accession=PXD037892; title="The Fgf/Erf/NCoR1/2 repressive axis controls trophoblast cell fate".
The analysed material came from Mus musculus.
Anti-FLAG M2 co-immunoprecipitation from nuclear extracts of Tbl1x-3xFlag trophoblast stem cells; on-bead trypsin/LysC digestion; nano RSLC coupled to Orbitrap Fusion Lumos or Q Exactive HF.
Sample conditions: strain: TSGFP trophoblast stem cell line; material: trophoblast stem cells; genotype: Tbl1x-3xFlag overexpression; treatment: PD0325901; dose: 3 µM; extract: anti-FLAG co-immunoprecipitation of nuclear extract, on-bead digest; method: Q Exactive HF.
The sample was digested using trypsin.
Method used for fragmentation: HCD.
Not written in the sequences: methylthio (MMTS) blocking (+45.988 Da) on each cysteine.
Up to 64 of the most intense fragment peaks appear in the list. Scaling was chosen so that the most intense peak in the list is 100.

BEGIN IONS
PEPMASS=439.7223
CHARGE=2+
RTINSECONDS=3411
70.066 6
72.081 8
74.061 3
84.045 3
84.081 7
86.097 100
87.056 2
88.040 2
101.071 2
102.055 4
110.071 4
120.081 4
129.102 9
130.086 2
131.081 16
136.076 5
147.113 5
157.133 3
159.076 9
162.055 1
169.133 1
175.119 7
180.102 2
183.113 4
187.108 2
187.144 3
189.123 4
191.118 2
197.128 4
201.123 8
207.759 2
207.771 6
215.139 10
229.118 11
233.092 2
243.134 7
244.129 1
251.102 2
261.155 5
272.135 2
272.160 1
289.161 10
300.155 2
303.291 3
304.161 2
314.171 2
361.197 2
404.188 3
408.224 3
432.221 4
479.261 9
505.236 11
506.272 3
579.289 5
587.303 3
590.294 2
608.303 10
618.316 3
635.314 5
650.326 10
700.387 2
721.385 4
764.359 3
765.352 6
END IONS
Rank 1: LDAFQER
Assignment confidence: 99%
Other possibilities: none in contention
Modifications: none; Molecular formula: C38H59N11O13; Calculated mass: 877.4294 Da; Explained intensity: 44%; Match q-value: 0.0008; Protein match: Scaffold attachment factor B2 (Safb2, Q80YR5); Location: 693-699
Annotated peaks:
- 84.045: immonium E-H2O
- 86.097: immonium L/I
- 88.040: immonium D
- 101.071: immonium Q
- 102.055: immonium E
- 120.081: immonium F
- 175.119: y(1)
- 201.123: a(2)
- 229.118: b(2)
- 272.160: a(3)
- 300.155: b(3)
- 304.161: y(2)
- 432.221: y(3)
- 579.289: y(4)
- 650.326: y(5)
- 765.352: y(6)